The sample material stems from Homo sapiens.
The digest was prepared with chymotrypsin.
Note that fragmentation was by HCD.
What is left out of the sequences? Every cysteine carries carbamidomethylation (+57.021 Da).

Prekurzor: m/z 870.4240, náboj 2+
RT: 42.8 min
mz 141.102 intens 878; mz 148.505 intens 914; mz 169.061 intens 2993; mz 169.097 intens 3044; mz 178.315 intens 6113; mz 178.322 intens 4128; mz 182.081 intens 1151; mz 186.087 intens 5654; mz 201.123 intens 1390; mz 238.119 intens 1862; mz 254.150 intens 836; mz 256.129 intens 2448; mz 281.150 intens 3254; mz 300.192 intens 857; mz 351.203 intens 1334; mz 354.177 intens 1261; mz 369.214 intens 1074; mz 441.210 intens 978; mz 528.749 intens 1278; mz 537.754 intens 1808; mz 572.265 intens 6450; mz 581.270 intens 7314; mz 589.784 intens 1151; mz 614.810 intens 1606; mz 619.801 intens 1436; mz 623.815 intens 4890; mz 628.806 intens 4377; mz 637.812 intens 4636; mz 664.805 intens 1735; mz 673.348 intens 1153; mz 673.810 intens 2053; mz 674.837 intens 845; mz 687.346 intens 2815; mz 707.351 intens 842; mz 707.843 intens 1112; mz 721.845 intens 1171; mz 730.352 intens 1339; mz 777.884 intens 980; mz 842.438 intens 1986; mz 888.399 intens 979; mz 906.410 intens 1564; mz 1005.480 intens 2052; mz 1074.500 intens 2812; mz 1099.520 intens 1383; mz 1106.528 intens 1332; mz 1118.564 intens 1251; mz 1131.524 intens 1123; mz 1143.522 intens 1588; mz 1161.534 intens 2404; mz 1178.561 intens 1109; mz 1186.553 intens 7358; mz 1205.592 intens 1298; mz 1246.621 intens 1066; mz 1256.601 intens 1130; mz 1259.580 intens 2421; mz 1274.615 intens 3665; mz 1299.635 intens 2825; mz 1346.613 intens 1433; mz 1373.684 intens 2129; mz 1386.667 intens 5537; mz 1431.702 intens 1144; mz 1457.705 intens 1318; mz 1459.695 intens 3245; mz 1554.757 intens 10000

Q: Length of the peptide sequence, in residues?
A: The peptide has 16 residues.

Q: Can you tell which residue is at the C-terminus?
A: Tyrosine, Y.

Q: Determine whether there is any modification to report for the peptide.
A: No, none to report.

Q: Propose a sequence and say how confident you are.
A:
- GQPASISCRSSQSLVY (0.99)

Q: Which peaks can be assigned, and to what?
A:
y1 +Y	182.081
y2 +V	281.150
y9	1099.520
y10 +S	1186.553
y11 +I	1299.635
y12 +S	1386.667
y13 +A	1457.705
y14 +P	1554.757
y14^2+	777.884
b2 +GQ	186.087
b4 +PA	354.177
b5 +S	441.210
b11	1131.524
b12 +Q	1259.580
b13 +S	1346.613
b13^2+	673.810
b14 +L	1459.695
b14^2+	730.352
b2-NH3	169.061
b13-H2O^2+	664.805
b14-NH3^2+	721.845
a14	1431.702
internal PAS-H2O	238.119
internal PAS	256.129
internal SLV	300.192
internal PASI	369.214

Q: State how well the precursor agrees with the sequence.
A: Calculated m/z 870.4227 implies an error of +1.5 ppm.

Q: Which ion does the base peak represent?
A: The peak at m/z 1554.757 is assigned to y14, which represents the last 14 residues (PASISCRSSQSLVY), charge 1+.

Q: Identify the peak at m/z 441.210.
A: m/z 441.210 corresponds to b5, i.e. the first 5 residues (GQPAS), charge 1+.